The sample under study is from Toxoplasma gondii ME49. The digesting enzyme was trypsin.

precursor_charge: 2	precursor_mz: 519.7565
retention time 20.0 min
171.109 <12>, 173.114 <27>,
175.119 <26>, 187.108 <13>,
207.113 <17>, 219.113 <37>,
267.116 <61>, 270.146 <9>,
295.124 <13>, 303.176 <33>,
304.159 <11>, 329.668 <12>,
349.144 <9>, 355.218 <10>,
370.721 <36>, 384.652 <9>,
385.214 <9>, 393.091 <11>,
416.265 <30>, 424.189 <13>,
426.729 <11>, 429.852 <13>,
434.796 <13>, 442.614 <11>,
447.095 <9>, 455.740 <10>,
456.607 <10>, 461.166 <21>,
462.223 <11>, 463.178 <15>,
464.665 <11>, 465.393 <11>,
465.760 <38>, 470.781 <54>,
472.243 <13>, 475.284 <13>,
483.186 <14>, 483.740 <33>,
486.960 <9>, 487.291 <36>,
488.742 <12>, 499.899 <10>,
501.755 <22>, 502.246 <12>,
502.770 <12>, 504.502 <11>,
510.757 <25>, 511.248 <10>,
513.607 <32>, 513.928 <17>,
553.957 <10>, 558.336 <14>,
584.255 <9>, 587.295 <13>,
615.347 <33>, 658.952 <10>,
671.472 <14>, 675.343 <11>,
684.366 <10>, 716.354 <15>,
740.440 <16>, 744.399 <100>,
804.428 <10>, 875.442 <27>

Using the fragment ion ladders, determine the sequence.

With a charge of 2+, the precursor at m/z 519.7565 amounts to 1037.498 Da as a neutral molecule.

y ladder, read from the C-terminal end, beginning with water plus a proton (19.018):
y1 175.119: +156.101 = R
y2 303.176: +128.057 = Q
y3 416.265: +113.089 = L/I
y4 487.291: +71.026 = A
y5 615.347: +128.056 = Q
y6 744.399: +129.052 = E
y7 875.442: +131.043 = M
Delta (MH+ - last y): 163.06 = Y

Match: YMEQAIQR, calculated mass 1037.496 Da. The ladders do not distinguish L from I.

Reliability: very high
Peak labels:
* 744.399 = y6
* 267.116 = a2
* 487.291 = y4
* 303.176 = y2
* 615.347 = y5
* 416.265 = y3
* 875.442 = y7
* 175.119 = y1
* 510.757 = parent-18(2+)
* 511.248 = parent-17(2+)